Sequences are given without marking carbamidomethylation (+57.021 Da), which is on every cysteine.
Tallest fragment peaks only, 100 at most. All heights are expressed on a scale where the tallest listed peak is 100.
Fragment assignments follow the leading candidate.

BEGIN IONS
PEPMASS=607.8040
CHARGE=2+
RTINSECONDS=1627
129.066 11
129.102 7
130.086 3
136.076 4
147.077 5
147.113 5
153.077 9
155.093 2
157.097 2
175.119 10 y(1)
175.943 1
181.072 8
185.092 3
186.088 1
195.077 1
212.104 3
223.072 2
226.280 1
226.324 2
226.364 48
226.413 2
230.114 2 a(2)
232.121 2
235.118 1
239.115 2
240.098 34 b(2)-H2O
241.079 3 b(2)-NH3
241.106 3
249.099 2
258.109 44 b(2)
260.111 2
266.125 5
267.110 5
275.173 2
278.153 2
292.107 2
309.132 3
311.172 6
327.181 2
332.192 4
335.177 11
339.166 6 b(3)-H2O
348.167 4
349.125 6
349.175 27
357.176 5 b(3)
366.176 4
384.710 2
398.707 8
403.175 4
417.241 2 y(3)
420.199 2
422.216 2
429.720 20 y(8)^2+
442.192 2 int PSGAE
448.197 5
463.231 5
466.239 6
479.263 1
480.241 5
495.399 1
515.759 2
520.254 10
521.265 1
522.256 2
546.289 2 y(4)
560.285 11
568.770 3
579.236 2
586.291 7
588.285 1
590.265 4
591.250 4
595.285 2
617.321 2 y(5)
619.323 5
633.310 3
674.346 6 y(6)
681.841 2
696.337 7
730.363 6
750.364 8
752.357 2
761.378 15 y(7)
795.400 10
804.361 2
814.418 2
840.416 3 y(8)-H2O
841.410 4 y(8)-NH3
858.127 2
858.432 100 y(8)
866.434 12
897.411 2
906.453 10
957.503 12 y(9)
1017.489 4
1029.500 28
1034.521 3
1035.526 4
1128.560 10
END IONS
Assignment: EQVPSGAELER
Confidence in the match: 99%
Monoisotopic mass: 1213.5939 Da
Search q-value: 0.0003
Protein: LIM domain only protein 7 (LMO7, Q8WWI1)
Protein positions: 1457-1467
Organism: Homo sapiens
Order not shown by the fragments: E1-Q2, L9-E10

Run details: Organism of origin: Homo sapiens. Recorded for this sample: strain: MCF7; material: cells; extract: pan-14-3-3 immunoprecipitation. Digest: trypsin. Measured on Orbitrap Exploris 480 (HCD).